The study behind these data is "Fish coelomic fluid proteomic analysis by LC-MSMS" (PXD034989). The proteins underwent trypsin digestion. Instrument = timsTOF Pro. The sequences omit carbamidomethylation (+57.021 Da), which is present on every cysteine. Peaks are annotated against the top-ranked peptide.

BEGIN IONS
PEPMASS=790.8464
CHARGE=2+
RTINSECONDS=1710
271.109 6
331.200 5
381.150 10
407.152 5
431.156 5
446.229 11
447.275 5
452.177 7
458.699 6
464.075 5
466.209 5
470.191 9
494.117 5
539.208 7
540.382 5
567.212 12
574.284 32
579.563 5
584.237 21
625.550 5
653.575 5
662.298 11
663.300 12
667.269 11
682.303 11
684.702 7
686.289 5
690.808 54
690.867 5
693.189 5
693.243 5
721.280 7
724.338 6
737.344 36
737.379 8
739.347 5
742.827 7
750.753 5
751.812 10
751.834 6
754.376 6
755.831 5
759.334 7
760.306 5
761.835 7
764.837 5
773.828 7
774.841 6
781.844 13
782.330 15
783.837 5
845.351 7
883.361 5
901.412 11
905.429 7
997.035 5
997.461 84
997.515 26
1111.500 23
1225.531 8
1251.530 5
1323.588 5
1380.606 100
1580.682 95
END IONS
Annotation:
y3	331.200
y4	446.229
y5	574.284
y6	737.344
y8	997.461
y9	1111.500
y11	1323.588
y11^2+	662.298
y12	1380.606
y12^2+	690.808
b5	470.191
b6	584.237
y12-17^2+	682.303
b5-18	452.177
b6-17	567.212
prec-18^2+	781.844
prec-17^2+	782.330
prec	1580.682
int(PYYQD)	667.269
Proposed sequence: AEGPDNPYYQDPSK
Confidence in the match: 0.99
PTMs: none
Molecular formula: C69H97N17O26
Explained intensity: 65%
Backbone bonds with an ion: 8 of 13
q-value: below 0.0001